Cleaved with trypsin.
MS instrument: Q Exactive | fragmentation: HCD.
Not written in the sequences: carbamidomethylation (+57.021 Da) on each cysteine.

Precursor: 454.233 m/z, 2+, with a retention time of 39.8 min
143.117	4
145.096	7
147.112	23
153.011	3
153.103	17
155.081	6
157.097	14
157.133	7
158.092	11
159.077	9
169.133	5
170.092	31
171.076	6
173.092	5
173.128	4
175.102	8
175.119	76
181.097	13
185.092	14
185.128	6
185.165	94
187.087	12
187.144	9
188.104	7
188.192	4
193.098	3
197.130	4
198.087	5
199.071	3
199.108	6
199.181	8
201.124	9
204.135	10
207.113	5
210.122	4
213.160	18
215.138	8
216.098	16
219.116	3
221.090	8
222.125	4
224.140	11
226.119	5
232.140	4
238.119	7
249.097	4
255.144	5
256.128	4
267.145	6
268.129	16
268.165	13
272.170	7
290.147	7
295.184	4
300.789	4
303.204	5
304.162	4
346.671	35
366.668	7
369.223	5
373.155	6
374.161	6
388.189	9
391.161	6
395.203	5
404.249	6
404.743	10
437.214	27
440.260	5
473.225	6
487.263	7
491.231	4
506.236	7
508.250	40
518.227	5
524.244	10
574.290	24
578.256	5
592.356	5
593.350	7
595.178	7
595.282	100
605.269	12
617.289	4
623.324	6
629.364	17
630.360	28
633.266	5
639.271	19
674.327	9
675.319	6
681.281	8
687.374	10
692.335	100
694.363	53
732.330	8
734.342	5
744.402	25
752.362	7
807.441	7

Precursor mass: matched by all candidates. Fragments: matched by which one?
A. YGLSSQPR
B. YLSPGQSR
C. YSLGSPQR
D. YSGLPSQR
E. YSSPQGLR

Answer A: YGLSSQPR.

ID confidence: very likely
Fragment ions:
mz,ion
175.12,y(1)
508.25,b(5)
744.40,y(7)
574.29,y(5)
158.09,y(1)-NH3
687.37,y(6)
221.09,b(2)
272.17,y(2)
487.26,y(4)
255.14,y(2)-NH3
193.10,a(2)
Probable co-eluting peptide: GGTPSAFDR (2+, m/z 454.22): b(3) 216.10, y(2) 290.15, y(3) 437.21, y(5) 595.28, y(6) 692.34